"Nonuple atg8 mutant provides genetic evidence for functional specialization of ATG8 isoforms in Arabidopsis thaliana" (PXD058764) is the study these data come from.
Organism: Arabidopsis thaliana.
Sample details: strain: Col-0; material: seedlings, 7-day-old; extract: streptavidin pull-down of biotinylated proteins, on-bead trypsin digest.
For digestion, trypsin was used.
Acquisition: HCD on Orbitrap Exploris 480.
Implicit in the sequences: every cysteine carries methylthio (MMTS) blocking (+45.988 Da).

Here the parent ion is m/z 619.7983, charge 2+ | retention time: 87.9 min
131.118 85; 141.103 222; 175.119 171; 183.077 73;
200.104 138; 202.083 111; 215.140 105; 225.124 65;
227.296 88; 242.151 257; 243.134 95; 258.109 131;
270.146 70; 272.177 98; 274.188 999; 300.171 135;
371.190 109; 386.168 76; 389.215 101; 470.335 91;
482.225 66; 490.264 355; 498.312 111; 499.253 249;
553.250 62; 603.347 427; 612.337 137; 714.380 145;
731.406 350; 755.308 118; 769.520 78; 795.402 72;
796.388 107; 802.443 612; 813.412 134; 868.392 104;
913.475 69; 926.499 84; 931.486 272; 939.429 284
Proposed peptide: IWAISDGSCLK
Confidence: fairly high, 90%
Modifications: only the fixed ones | Elemental formula: C54H87N13O16S2 | Explained intensity: 11% | Bond coverage: 4 of 10
Fragment matches: 272.177 (a2), 300.171 (b2), 553.250 (y5), 755.308 (y7), 868.392 (y8), 939.429 (y9)